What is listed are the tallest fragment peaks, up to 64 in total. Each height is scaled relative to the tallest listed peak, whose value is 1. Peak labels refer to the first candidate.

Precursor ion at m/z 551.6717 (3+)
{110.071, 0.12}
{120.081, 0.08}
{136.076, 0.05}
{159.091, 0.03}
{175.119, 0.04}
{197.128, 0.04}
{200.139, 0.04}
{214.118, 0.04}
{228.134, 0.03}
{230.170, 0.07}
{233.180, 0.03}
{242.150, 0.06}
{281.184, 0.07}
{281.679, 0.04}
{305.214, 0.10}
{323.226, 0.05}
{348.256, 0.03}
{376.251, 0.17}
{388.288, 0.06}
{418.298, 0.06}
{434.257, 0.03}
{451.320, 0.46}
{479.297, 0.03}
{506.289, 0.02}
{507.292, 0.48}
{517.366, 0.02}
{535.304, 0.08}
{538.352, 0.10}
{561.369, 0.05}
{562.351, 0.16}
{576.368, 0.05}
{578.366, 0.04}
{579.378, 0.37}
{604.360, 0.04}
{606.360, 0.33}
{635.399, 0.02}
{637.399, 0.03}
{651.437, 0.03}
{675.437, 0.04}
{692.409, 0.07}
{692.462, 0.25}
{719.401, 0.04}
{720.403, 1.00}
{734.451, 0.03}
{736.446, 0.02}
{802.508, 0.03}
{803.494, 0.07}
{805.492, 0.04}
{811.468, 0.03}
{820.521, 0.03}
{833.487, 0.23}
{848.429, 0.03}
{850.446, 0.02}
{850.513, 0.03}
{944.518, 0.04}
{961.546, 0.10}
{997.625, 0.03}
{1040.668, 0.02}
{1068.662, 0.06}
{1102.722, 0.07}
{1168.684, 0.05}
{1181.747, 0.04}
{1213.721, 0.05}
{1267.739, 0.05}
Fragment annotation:
451.320 → y1 +K(tmtpro)
579.378 → y2 +Q
692.462 → y3 +I
820.521 → y4 +Q
376.251 → b1 +(tmtpro)-A
507.292 → b2 +M
606.360 → b3 +V
720.403 → b4 +N
833.487 → b5 +L
961.546 → b6 +Q
561.369 → y2-H2O
562.351 → y2-NH3
281.679 → y2-NH3++
675.437 → y3-NH3
802.508 → y4-H2O
803.494 → y4-NH3
944.518 → b6-NH3
348.256 → a1
479.297 → a2
578.366 → a3
692.409 → a4
805.492 → a5
200.139 → int. NL-CO
214.118 → int. VN
228.134 → int. NL
242.150 → int. LQ
305.214 → tag ion
Call: (tmtpro)-AMVNLQIQK(tmtpro) (firm)
Elemental formula: C61[13C]14H131N15[15N]4O19S
Precursor mass error: -0.5 ppm
Cleavages seen: 8 of 8
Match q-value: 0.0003
Protein: CDGSH iron-sulfur domain-containing protein 1 (Cisd1, B0K020)
Protein positions: 43-51
Organism: Rattus norvegicus
Precursor neutral mass: 1651.993 Da

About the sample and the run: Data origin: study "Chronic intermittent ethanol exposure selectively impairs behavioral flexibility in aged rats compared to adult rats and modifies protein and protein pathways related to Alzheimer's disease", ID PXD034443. The sample originates from Rattus norvegicus. Sample conditions: material: hippocampus; time: young adult (8 weeks old at start); tmt mix: ethanol gavage and water gavage rats; fraction: 21. Cleavage enzyme: trypsin. Spectra from Q Exactive HF.